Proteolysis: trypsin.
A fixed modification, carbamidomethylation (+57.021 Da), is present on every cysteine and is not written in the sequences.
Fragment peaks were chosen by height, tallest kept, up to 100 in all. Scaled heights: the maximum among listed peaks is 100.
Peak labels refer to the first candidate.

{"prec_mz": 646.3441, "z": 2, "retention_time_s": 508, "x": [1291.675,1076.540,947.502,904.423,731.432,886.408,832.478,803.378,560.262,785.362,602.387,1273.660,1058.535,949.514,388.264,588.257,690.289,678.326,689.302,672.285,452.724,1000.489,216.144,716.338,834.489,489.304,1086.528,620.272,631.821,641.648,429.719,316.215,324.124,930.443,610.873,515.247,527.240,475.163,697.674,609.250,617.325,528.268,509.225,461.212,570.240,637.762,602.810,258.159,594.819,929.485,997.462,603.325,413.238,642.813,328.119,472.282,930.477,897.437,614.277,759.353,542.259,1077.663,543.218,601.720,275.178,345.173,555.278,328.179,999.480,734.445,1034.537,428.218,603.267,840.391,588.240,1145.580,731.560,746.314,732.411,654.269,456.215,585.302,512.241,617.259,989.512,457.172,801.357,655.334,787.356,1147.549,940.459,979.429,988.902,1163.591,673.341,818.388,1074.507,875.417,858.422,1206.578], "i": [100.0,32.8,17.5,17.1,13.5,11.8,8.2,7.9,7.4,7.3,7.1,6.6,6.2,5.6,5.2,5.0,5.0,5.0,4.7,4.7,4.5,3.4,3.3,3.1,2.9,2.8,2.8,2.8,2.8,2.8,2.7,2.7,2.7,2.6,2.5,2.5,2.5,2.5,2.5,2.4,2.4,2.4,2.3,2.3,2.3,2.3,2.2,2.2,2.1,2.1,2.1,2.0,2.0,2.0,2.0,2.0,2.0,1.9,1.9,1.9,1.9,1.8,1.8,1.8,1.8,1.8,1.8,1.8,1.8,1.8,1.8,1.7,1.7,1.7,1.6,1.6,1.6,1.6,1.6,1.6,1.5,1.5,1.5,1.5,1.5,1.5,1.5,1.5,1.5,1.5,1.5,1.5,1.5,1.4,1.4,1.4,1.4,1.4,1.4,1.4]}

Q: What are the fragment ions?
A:
- y4, 489.304
- y5, 602.387
- y6, 731.432
- y7, 832.478
- y8, 947.502
- y9, 1076.540
- b3, 345.173
- b6, 690.289
- b7, 803.378
- b8, 904.423
- b8²⁺, 452.724
- b10, 1145.580
- y4-NH3, 472.282
- y8-H2O, 929.485
- y8-NH3, 930.477
- y9-H2O, 1058.535
- b6-H2O, 672.285
- b7-H2O, 785.362
- b8-H2O, 886.408
- b9-NH3, 1000.489
- precursor, 1291.675
- EDTE internal, 475.163

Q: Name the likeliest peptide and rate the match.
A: SKEDTEITIQK, high, 99%

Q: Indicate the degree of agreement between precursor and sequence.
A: The calculated value is m/z 646.3406, and the resulting error is +5.4 ppm.

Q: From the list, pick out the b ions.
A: b3, b6, b7, b8 and b10.

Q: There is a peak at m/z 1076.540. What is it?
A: Peak m/z 1076.540 -> y9: the last 9 residues (EDTEITIQK), charge 1+.